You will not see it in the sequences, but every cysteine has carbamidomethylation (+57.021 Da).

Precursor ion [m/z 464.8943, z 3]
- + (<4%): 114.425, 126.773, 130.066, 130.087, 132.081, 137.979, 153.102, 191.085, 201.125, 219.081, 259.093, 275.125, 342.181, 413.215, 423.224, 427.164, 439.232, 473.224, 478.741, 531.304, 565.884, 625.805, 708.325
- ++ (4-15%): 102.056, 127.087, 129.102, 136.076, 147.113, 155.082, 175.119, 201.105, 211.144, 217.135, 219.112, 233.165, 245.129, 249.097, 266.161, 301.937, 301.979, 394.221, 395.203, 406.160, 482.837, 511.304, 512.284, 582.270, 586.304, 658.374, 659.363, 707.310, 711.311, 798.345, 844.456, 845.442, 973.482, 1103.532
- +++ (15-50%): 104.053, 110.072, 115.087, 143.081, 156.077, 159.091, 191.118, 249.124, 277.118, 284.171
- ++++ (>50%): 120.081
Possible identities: {"AAFEEWFVQ[Deamidated]HK": "60%", "AAFEEWFVQHK via the M+1 peak": "35%"}
A deamidated peptide is hard to tell from a heavier isotope of the unmodified one.
Peak labels (top candidate): 102.056 is imm(E), 110.072 is imm(H), 115.087 is a2, 120.081 is imm(F), 129.102 is y1-H2O, 130.087 is y1-NH3, 143.081 is b2, 147.113 is y1, 159.091 is imm(W), 191.118 is AF-CO internal, 219.112 is AF internal, 249.124 is FE-CO internal, 259.093 is EE internal, 266.161 is y2-H2O, 277.118 is FE internal, 284.171 is y2, 413.215 is y3, 423.224 is y6++, 478.741 is y7-H2O++, 512.284 is y4, 625.805 is y9++, 659.363 is y5, 845.442 is y6, 1103.532 is y8

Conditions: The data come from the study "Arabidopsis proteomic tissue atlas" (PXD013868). The sample material stems from Arabidopsis thaliana. Proteins were proteolysed with trypsin. Fragmentation: HCD; instrument: Q Exactive HF.